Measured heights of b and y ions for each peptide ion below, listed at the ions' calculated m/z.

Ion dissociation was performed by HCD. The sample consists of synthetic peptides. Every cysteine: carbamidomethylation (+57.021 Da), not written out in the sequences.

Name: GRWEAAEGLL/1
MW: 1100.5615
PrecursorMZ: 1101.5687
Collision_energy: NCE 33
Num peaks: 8
214.130 37 b2
400.209 10 b3
529.252 66 b4
600.289 20 b5
671.326 20 b6
800.369 100 b7
857.390 22 b8
970.474 32 b9

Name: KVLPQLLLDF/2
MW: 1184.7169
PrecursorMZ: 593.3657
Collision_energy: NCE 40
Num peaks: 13
166.086 100 y1
228.171 8 b2
281.113 66 y2
283.687 12 b5^2+
341.255 47 b3
394.197 4 y3
438.307 3 b4
566.366 49 b5
679.450 61 b6
792.534 32 b7
845.477 3 y7
905.618 6 b8
1020.645 6 b9

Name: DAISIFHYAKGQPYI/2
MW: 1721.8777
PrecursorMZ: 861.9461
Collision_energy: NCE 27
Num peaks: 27
132.102 3 y1
187.071 5 b2
295.165 11 y2
300.155 17 b3
387.187 21 b4
392.218 100 y3
500.271 5 b5
538.780 6 y9^2+
612.314 7 y10^2+
647.340 12 b6
666.341 14 b12^2+
668.856 9 y11^2+
705.393 11 y6
712.372 28 y12^2+
714.867 5 b13^2+
768.914 10 y13^2+
776.430 16 y7
784.399 20 b7
796.399 39 b14^2+
804.433 12 y14^2+
939.493 20 y8
947.462 15 b8
1018.499 16 b9
1076.552 23 y9
1146.594 11 b10
1223.621 19 y10
1331.674 39 b12

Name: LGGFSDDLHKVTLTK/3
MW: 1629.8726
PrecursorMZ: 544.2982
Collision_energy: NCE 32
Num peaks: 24
147.113 9 y1
171.113 18 b2
228.134 7 b3
248.160 16 y2
361.245 6 y3
413.761 3 y7^2+
462.292 10 y4
470.303 5 y8^2+
527.816 7 y9^2+
561.361 8 y5
585.330 5 y10^2+
628.846 34 y11^2+
635.825 2 b12^2+
689.456 12 y6
692.289 1 b7
702.380 11 y12^2+
730.891 36 y13^2+
759.402 100 y14^2+
826.515 14 y7
939.599 4 y8
1054.625 4 y9
1169.652 3 y10
1256.684 4 y11
1270.643 3 b12

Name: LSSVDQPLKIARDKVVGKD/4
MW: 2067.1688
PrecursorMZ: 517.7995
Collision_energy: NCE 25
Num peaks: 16
134.045 3 y1
201.123 17 b2
319.161 1 y3
480.296 2 y13^3+
517.298 36 y5
517.967 6 b14^3+
522.982 2 y14^3+
561.325 13 y15^3+
594.348 11 y16^3+
614.872 1 y11^2+
623.358 100 y17^3+
645.393 1 y6
652.369 91 y18^3+
719.941 7 y13^2+
783.970 1 y14^2+
841.483 6 y15^2+

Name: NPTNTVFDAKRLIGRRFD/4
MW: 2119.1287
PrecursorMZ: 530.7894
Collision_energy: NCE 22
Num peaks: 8
212.103 22 b2
411.251 22 y10^3+
498.616 22 y12^3+
531.639 44 y13^3+
565.321 33 y14^3+
603.336 67 y15^3+
637.018 100 y16^3+
669.369 33 y17^3+

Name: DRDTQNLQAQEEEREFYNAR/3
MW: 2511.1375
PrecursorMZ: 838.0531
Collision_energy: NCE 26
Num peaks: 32
175.119 53 y1
246.156 13 y2
272.135 40 b2
360.199 13 y3
387.162 40 b3
478.241 67 y7^2+
542.762 100 y8^2+
607.283 60 y9^2+
616.269 13 b5
650.300 13 b11^2+
670.331 27 y5
671.805 13 y10^2+
730.311 33 b6
771.353 27 y12^2+
799.373 33 y6
835.382 40 y13^2+
843.396 33 b7
857.393 20 b14^2+
891.924 20 y14^2+
921.914 20 b15^2+
948.945 27 y15^2+
971.454 13 b8
995.448 27 b16^2+
1012.975 20 y16^2+
1063.499 73 y17^2+
1076.980 20 b17^2+
1121.012 60 y18^2+
1134.002 27 b18^2+
1169.520 40 b19^2+
1170.550 40 b10
1299.592 20 b11
1428.635 27 b12

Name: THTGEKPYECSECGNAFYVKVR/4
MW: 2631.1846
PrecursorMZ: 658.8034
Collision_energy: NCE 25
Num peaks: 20
239.114 50 b2
340.162 10 b3
402.282 10 y3
406.245 10 y6^2+
441.763 5 y7^2+
501.351 15 y4
607.311 10 y10^2+
607.910 20 b16^3+
664.414 35 y5
710.296 10 b12^2+
715.348 5 y12^2+
765.017 25 y19^3+
795.364 10 y13^2+
798.700 100 y20^3+
811.482 20 y6
818.822 5 b14^2+
859.885 5 y14^2+
875.843 10 b15^2+
911.362 25 b16^2+
989.943 10 y16^2+

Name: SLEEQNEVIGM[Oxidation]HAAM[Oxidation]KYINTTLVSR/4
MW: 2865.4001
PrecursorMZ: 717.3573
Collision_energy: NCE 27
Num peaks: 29
175.119 6 y1
201.123 100 b2
330.166 31 b3
361.219 6 y3
459.209 9 b4
474.303 6 y4
575.351 9 y5
608.975 28 y16^3+
646.669 38 y17^3+
671.363 6 y11^2+
676.399 12 y6
679.692 25 y18^3+
706.882 6 y12^2+
722.706 12 y19^3+
760.721 38 y20^3+
790.442 41 y7
803.407 28 y21^3+
810.930 12 y14^2+
846.421 47 y22^3+
869.093 16 b23^3+
884.448 50 y15^2+
889.435 56 y23^3+
903.526 19 y8
912.958 31 y16^2+
969.500 31 y17^2+
1019.035 25 y18^2+
1066.589 16 y9
1083.556 12 y19^2+
1140.577 12 y20^2+

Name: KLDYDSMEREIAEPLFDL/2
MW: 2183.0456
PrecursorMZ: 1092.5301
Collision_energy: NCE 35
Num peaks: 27
132.102 11 y1
242.186 25 b2
247.129 34 y2
357.213 49 b3
394.197 37 y3
507.281 6 y4
520.277 9 b4
604.334 100 y5
634.285 38 b10^2+
635.304 29 b5
690.827 26 b11^2+
726.345 35 b12^2+
733.377 5 y6
790.867 95 b13^2+
839.393 95 b14^2+
853.376 6 b7
895.935 45 b15^2+
969.469 11 b16^2+
982.419 6 b8
1026.983 17 b17^2+
1138.520 9 b9
1202.642 6 y10
1267.562 14 b10
1380.646 15 b11
1451.683 12 b12
1549.757 6 y13
1580.726 18 b13